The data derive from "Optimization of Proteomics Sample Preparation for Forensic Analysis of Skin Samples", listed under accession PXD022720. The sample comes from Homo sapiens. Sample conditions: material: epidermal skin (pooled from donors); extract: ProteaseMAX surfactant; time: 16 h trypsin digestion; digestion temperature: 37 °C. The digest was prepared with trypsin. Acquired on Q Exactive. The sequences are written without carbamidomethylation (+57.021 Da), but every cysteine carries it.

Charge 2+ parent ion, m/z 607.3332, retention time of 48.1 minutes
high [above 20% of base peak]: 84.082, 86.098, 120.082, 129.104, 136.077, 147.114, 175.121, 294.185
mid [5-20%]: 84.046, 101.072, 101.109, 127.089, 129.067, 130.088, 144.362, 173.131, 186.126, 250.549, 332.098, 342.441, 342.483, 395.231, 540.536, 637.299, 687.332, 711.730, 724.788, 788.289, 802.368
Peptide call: KGLIDYETFK
ID confidence: near certain
Mods: none
Precursor mass error: +10.5 ppm
Explained intensity: 70%
Protein: Desmoplakin (DSP, P15924)
Residues: 2485-2494
Taxon: Homo sapiens
Assignments: 147.114 [y1]; 294.185 [y2]; 395.231 [y3]; 687.332 [y5]; 802.368 [y6]; 186.126 [b2]; 129.104 [y1-H2O]; 130.088 [y1-NH3]; 101.109 [a1]; 84.046 [immonium E-H2O]; 84.082 [immonium K-NH3]; 86.098 [immonium L/I]; 120.082 [immonium F]; 136.077 [immonium Y]